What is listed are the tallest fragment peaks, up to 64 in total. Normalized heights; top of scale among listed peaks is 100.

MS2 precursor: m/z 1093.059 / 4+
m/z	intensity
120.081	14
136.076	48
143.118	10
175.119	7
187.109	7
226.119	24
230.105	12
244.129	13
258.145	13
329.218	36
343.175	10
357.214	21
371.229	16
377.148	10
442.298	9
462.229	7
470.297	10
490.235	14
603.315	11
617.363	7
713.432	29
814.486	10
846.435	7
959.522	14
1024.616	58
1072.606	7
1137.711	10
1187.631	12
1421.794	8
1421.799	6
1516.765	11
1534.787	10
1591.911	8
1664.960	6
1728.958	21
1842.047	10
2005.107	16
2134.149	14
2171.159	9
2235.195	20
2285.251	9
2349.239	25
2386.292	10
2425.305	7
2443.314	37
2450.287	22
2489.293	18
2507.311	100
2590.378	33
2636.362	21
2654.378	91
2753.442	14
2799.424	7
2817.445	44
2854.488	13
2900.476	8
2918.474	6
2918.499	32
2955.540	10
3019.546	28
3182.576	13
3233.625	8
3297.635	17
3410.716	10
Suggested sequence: VSGILFDNIIDYTTYFGTNTEYIHGIHM[Oxidation]LPLTPASGLIR
Certainty: very high
Elemental formula: C201H306N48O59S | Calculated mass: 4368.2140 Da | Matched intensity: 90% | Backbone bonds with an ion: 28 of 38 | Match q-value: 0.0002 | Precursor neutral mass: 4368.207 Da | Order taken from the database: V1-S2, D7-N8, G25-I26, H27-M28, P30-L31, P33-I38
Fragment ions: {"120.08": "imm F", "136.08": "imm Y", "175.12": "y1", "187.11": "b2", "226.12": "b3-H2O", "244.13": "b3", "258.15": "SGI internal", "329.22": "a4", "357.21": "b4", "371.23": "SGIL internal", "377.15": "FDN internal", "470.30": "b5", "617.36": "b6", "713.43": "y7", "814.49": "y8", "846.44": "b8", "959.52": "b9", "1024.62": "y10", "1072.61": "b10", "1137.71": "y11", "1187.63": "b11", "1421.79": "y13", "1534.79": "b14-H2O", "1591.91": "y15", "1664.96": "y16-CH4SO", "1728.96": "y16", "1842.05": "y17", "2005.11": "y18", "2134.15": "y19", "2235.20": "y20", "2285.25": "y21-CH4SO", "2349.24": "y21", "2386.29": "y22-CH4SO", "2443.31": "y23-CH4SO", "2450.29": "y22", "2489.29": "y23-H2O", "2507.31": "y23", "2590.38": "y24-CH4SO", "2636.36": "y24-H2O", "2654.38": "y24", "2753.44": "y25-CH4SO", "2799.42": "y25-H2O", "2817.45": "y25", "2854.49": "y26-CH4SO", "2900.48": "y26-H2O", "2918.50": "y26", "2955.54": "y27-CH4SO", "3019.55": "y27", "3182.58": "y28", "3233.63": "y29-CH4SO", "3297.64": "y29", "3410.72": "y30"}

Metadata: Protein cleavage by trypsin.